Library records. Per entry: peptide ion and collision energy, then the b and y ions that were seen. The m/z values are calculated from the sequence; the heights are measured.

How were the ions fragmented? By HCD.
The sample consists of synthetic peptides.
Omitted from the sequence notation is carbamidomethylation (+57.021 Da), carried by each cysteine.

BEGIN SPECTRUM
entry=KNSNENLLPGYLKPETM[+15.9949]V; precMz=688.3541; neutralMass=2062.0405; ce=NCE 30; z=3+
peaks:
118.086 ... 4 <y1>
243.145 ... 2 <b2>
265.122 ... 10 <y2>
287.135 ... 3 <b5++>
344.156 ... 22 <b6++>
366.169 ... 8 <y3>
400.698 ... 22 <b7++>
444.220 ... 3 <b4>
457.241 ... 2 <b8++>
573.263 ... 12 <b5>
575.794 ... 74 <y10++>
592.265 ... 53 <y5>
632.336 ... 3 <y11++>
687.306 ... 63 <b6>
720.360 ... 20 <y6>
800.390 ... 100 <b7>
833.444 ... 12 <y7>
913.474 ... 50 <b8>
996.507 ... 7 <y8>
1053.529 ... 13 <y9>
1067.548 ... 2 <b10>
1150.581 ... 62 <y10>
1230.611 ... 1 <b11>
1343.695 ... 1 <b12>
END SPECTRUM

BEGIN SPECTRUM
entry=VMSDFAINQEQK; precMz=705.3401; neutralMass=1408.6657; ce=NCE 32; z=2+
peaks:
147.113 ... 9 <y1>
231.116 ... 39 <b2>
275.171 ... 11 <y2>
318.148 ... 6 <b3>
380.203 ... 2 <y6++>
404.214 ... 10 <y3>
433.175 ... 6 <b4>
532.273 ... 16 <y4>
646.315 ... 66 <y5>
651.281 ... 4 <b6>
759.400 ... 51 <y6>
830.437 ... 58 <y7>
977.505 ... 34 <y8>
1092.532 ... 22 <y9>
1179.564 ... 100 <y10>
1310.604 ... 9 <y11>
END SPECTRUM

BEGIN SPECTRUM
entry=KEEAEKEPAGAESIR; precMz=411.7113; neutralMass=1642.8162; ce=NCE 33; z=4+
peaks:
175.119 ... 61 <y1>
188.121 ... 5 <y3++>
258.145 ... 7 <b2>
288.161 ... 2 <y5++>
288.203 ... 18 <y2>
375.235 ... 100 <y3>
387.187 ... 8 <b3>
422.706 ... 26 <b7++>
458.225 ... 8 <b4>
471.232 ... 27 <b8++>
504.278 ... 71 <y4>
506.751 ... 6 <b9++>
535.262 ... 19 <b10++>
570.780 ... 7 <b11++>
575.315 ... 10 <y5>
587.267 ... 18 <b5>
632.336 ... 20 <y6>
715.362 ... 5 <b6>
844.405 ... 7 <b7>
END SPECTRUM

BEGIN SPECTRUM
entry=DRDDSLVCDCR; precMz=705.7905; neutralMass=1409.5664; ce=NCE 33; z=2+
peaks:
175.119 ... 8 <y1>
272.135 ... 5 <b2>
335.150 ... 100 <y2>
387.162 ... 9 <b3>
450.177 ... 3 <y3>
502.189 ... 21 <b4>
589.221 ... 2 <b5>
610.207 ... 10 <y4>
648.277 ... 49 <y10++>
702.305 ... 7 <b6>
709.276 ... 11 <y5>
801.374 ... 10 <b7>
822.360 ... 5 <y6>
909.392 ... 23 <y7>
961.404 ... 10 <b8>
1024.419 ... 8 <y8>
1076.431 ... 56 <b9>
1139.446 ... 9 <y9>
1236.462 ... 2 <b10>
END SPECTRUM

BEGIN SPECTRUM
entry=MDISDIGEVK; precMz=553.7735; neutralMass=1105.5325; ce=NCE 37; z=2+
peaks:
147.113 ... 21 <y1>
246.181 ... 46 <y2>
247.075 ... 100 <b2>
360.159 ... 8 <b3>
375.224 ... 7 <y3>
432.245 ... 50 <y4>
447.191 ... 2 <b4>
545.329 ... 58 <y5>
562.218 ... 2 <b5>
660.356 ... 25 <y6>
747.388 ... 81 <y7>
860.472 ... 34 <y8>
975.499 ... 33 <y9>
END SPECTRUM

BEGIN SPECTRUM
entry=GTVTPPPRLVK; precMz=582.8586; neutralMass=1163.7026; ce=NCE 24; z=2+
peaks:
147.113 ... 3 <y1>
159.076 ... 2 <b2>
258.145 ... 7 <b3>
355.240 ... 2 <y6++>
359.193 ... 36 <b4>
403.766 ... 47 <y7++>
454.290 ... 27 <y8++>
456.245 ... 2 <b5>
503.824 ... 8 <y9++>
509.806 ... 2 <b10++>
612.419 ... 2 <y5>
709.472 ... 13 <y6>
806.525 ... 100 <y7>
907.572 ... 17 <y8>
1006.641 ... 1 <y9>
1018.604 ... 4 <b10>
END SPECTRUM

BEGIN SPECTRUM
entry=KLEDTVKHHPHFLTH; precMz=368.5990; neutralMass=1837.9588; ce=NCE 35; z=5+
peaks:
156.077 ... 100 <y1>
242.186 ... 6 <b2>
257.124 ... 34 <y2>
259.142 ... 3 <y4++>
296.821 ... 6 <y7+++>
327.672 ... 22 <y5++>
342.507 ... 2 <y8+++>
370.208 ... 17 <y3>
371.229 ... 5 <b3>
376.198 ... 21 <y6++>
385.205 ... 8 <y9+++>
418.228 ... 3 <y10+++>
444.727 ... 6 <y7++>
451.911 ... 3 <y11+++>
476.267 ... 1 <b8++>
486.256 ... 5 <b4>
513.257 ... 7 <y8++>
517.277 ... 17 <y4>
577.304 ... 5 <y9++>
587.304 ... 2 <b5>
654.336 ... 9 <y5>
751.389 ... 13 <y6>
888.448 ... 2 <y7>
END SPECTRUM

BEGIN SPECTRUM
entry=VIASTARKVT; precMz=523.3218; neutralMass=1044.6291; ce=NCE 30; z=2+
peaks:
120.066 ... 9 <y1>
213.160 ... 43 <b2>
219.134 ... 2 <y2>
284.197 ... 10 <b3>
381.727 ... 6 <y7++>
414.259 ... 3 <b8++>
417.246 ... 34 <y8++>
463.793 ... 23 <b9++>
473.788 ... 17 <y9++>
574.367 ... 6 <y5>
675.415 ... 10 <y6>
762.447 ... 27 <y7>
827.510 ... 6 <b8>
833.484 ... 100 <y8>
946.568 ... 4 <y9>
END SPECTRUM

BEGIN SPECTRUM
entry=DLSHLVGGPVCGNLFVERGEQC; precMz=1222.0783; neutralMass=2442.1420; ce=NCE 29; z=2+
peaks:
179.048 ... 7 <y1>
453.209 ... 65 <b4>
566.293 ... 100 <b5>
649.272 ... 13 <y5>
665.362 ... 75 <b6>
722.383 ... 21 <b7>
778.315 ... 14 <y6>
779.405 ... 23 <b8>
877.383 ... 8 <y7>
975.526 ... 9 <b10>
975.996 ... 9 <b18++>
1024.452 ... 10 <y8>
1064.507 ... 35 <y19++>
1069.028 ... 17 <b20++>
1108.023 ... 21 <y20++>
1133.058 ... 22 <b21++>
1164.565 ... 28 <y21++>
1308.600 ... 16 <y11>
1468.631 ... 20 <y12>
1664.752 ... 26 <y14>
1721.773 ... 24 <y15>
1778.795 ... 74 <y16>
1877.863 ... 32 <y17>
END SPECTRUM

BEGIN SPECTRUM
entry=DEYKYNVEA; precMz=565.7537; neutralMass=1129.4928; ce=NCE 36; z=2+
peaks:
219.098 ... 14 <y2>
245.077 ... 96 <b2>
362.187 ... 2 <y6++>
408.140 ... 24 <b3>
536.235 ... 14 <b4>
699.298 ... 41 <b5>
723.367 ... 6 <y6>
813.341 ... 100 <b6>
886.430 ... 6 <y7>
912.410 ... 27 <b7>
END SPECTRUM

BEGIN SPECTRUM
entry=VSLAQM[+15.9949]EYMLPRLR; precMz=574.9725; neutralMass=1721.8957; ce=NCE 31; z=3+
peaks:
175.119 ... 10 <y1>
187.108 ... 27 <b2>
271.182 ... 2 <y4++>
288.203 ... 2 <y2>
300.192 ... 6 <b3>
327.724 ... 4 <y5++>
371.229 ... 4 <b4>
393.244 ... 4 <y6++>
474.776 ... 12 <y7++>
539.297 ... 16 <y8++>
541.357 ... 5 <y4>
612.815 ... 35 <y9++>
676.844 ... 50 <y10++>
712.363 ... 100 <y11++>
768.905 ... 46 <y12++>
812.421 ... 61 <y13++>
948.545 ... 2 <y7>
END SPECTRUM

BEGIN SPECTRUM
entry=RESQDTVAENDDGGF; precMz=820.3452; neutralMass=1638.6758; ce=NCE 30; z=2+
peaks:
166.086 ... 32 <y1>
223.108 ... 16 <y2>
280.129 ... 9 <y3>
286.151 ... 5 <b2>
395.156 ... 7 <y4>
408.696 ... 3 <b7++>
444.215 ... 3 <b8++>
501.242 ... 10 <b4>
510.183 ... 7 <y5>
616.269 ... 29 <b5>
623.271 ... 5 <b11++>
624.226 ... 13 <y6>
717.316 ... 27 <b6>
753.269 ... 5 <y7>
816.385 ... 100 <b7>
824.306 ... 12 <y8>
887.422 ... 64 <b8>
1016.464 ... 57 <b9>
1130.507 ... 15 <b10>
1245.534 ... 16 <b11>
1360.561 ... 17 <b12>
1417.583 ... 8 <b13>
1474.604 ... 7 <b14>
END SPECTRUM

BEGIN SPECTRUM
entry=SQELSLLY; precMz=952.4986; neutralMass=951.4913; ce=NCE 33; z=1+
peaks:
216.098 ... 66 <b2>
295.165 ... 9 <y2>
345.140 ... 100 <b3>
458.225 ... 28 <b4>
545.257 ... 23 <b5>
658.341 ... 16 <b6>
771.425 ... 3 <b7>
END SPECTRUM